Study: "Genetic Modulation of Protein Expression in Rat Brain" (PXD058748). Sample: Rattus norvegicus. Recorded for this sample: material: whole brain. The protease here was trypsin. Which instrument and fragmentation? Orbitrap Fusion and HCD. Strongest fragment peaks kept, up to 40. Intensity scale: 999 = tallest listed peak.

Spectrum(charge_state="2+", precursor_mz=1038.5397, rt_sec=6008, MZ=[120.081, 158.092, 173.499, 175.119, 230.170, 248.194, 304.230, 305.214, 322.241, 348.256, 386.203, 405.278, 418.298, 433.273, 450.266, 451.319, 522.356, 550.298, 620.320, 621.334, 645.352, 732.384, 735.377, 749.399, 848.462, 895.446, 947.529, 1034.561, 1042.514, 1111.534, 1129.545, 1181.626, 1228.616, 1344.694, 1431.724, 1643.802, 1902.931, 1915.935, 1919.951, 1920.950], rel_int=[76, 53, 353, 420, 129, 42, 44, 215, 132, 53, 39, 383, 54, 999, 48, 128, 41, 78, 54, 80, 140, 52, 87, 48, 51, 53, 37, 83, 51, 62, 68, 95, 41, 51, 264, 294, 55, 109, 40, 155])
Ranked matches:
1. (tmtpro)-QPDSYFSVLNAFLDR	0.99
Share of listed intensity explained: 72%
Backbone bonds with an ion: 11 of 14
Protein match: Cysteine protease ATG4B (Atg4b, A0A0G2QC33)
Neutral mass: 2075.065 Da
Order not fixed by the main ion series: P2-D3, F12-D14
Assigned peaks: 120.081: imm. F, 158.092: y(1)-NH3, 175.119: y(1), 305.214: intact tag, 386.203: y(3)-NH3, 405.278: a(1), 433.273: b(1), 550.298: y(4), 621.334: y(5), 645.352: b(3), 732.384: b(4), 735.377: y(6), 848.462: y(7), 895.446: b(5), 947.529: y(8), 1034.561: y(9), 1042.514: b(6), 1111.534: b(7)-H2O, 1129.545: b(7), 1181.626: y(10), 1228.616: b(8), 1344.694: y(11), 1431.724: y(12), 1643.802: y(14)